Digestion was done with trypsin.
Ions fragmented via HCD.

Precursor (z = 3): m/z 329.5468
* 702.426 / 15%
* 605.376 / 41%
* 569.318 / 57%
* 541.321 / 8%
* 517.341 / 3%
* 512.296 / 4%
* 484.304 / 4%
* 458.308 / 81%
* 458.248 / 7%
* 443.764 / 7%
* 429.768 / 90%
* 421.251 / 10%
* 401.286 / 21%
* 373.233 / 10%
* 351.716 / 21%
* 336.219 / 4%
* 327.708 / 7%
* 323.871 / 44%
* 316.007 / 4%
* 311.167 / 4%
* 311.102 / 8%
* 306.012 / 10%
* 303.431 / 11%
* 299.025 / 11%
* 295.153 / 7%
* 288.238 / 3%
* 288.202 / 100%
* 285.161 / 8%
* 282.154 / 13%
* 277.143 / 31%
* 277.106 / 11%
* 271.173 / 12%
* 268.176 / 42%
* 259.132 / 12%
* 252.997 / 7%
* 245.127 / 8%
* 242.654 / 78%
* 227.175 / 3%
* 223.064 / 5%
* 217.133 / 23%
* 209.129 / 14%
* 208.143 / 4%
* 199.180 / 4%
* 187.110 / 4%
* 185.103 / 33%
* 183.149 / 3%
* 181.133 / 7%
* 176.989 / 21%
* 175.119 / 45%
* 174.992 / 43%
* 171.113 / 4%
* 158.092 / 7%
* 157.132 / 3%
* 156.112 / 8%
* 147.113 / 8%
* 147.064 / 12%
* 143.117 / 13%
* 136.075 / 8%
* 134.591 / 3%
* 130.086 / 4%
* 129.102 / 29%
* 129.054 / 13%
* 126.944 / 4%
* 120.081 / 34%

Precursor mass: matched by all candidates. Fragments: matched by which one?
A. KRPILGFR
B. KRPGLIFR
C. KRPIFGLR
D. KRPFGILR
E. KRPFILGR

D. Ion matches (b and y): 5 for A, 5 for B, 6 for C, 8 for D and 6 for E.

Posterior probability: 99%
Assigned peaks: 288.202 [y(2)]; 429.768 [y(7)++]; 458.308 [y(4)]; 569.318 [b(5)-NH3]; 175.119 [y(1)]; 323.871 [p-NH3+++]; 268.176 [b(2)-NH3]; 605.376 [y(5)]; 120.081 [immonium F]; 217.133 [int(PF-CO)]; 401.286 [y(3)]; 351.716 [y(6)++]; 702.426 [y(6)]; 143.117 [int(GI-CO)]; 271.173 [y(2)-NH3]; 421.251 [y(7)-NH3++]; 285.161 [b(5)-NH3++]; 245.127 [int(PF)]; 158.092 [y(1)-NH3]; 458.248 [int(RPFG)]; 512.296 [b(4)-NH3]; 199.180 [int(IL-CO)]; 171.113 [int(GI)]; 134.591 [b(2)-NH3++]; 227.175 [int(IL)]